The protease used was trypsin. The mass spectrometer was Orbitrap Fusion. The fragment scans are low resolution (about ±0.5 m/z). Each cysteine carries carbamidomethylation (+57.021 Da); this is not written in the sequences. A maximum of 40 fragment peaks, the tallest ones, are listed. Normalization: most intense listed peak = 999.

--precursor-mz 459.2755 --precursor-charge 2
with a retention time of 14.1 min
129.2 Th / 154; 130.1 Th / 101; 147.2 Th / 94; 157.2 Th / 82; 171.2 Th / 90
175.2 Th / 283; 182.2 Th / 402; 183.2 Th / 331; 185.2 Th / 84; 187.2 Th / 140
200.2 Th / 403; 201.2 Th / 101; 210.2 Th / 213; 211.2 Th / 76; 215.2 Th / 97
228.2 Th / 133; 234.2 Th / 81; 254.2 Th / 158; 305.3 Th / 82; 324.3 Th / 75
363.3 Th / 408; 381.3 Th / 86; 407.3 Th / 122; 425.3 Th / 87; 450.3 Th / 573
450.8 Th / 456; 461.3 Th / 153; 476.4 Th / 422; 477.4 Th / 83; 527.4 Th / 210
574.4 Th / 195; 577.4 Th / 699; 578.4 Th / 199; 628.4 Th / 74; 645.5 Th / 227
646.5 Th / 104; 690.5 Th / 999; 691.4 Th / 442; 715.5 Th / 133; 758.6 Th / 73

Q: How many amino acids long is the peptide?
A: A total of 8 residues.

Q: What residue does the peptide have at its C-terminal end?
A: Arginine (R).

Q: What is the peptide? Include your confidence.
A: QVLTLSTR
Confidence: 99%
Other possibilities: none in contention

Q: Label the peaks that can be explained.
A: 157.2 y1-H2O, 175.2 y1, 200.2 a2, 210.2 b2-H2O, 228.2 b2, 324.3 b3-NH3, 363.3 y3, 425.3 b4-NH3, 450.3 precursor-H2O^2, 476.4 y4, 477.4 y4 iso1, 527.4 a5, 577.4 y5, 578.4 y5 iso1, 690.5 y6, 691.4 y6 iso1, 715.5 a7

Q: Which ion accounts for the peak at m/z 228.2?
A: That peak, m/z 228.2, is b2: the first 2 residues (QV), charge 1+.

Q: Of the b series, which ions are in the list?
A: b2.

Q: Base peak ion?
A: m/z 690.5: y6, the last 6 residues (LTLSTR), charge 1+.